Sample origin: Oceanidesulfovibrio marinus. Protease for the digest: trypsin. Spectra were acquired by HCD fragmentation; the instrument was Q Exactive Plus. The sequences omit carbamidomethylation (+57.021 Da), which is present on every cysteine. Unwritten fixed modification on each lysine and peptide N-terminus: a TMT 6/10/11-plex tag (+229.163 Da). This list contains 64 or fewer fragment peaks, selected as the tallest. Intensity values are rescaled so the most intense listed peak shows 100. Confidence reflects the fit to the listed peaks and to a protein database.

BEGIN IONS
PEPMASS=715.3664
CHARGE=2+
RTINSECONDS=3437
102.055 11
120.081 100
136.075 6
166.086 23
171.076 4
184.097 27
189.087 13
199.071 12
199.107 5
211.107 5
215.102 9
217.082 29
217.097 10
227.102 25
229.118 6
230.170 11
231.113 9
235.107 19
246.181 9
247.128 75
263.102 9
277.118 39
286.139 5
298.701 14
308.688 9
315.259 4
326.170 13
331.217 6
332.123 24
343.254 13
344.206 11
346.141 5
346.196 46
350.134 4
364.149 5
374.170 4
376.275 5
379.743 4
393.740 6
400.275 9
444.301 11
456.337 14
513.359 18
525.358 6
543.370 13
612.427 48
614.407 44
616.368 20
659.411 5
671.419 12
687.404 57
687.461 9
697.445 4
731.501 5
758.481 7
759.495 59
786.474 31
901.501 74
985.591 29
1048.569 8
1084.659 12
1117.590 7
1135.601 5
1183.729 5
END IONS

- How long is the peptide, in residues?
  The peptide has 10 residues.

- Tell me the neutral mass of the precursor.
  1428.718 Da, where the mass equals 2 times (m/z − 1.00728).

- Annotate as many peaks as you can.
  102.055 → immonium E
120.081 → immonium F
166.086 → y1
230.170 → cleaved tag
277.118 → y2-H2O
286.139 → AVD internal
315.259 → a1
332.123 → DFS-H2O internal
343.254 → b1
350.134 → DFS internal
364.149 → y3-H2O
456.337 → b2
616.368 → b3
659.411 → a4
687.404 → b4
758.481 → a5
786.474 → b5
901.501 → b6
1048.569 → b7
1117.590 → b8-H2O
1135.601 → b8

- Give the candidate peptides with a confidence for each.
  ILCAVDFSEF
ID confidence: almost certain

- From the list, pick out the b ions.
  b1, b2, b3, b4, b5, b6, b7 and b8.

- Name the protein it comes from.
  Universal stress protein (DQK91_14600, A0A6P1ZEU8), residues 7 to 16.

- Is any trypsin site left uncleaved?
  No.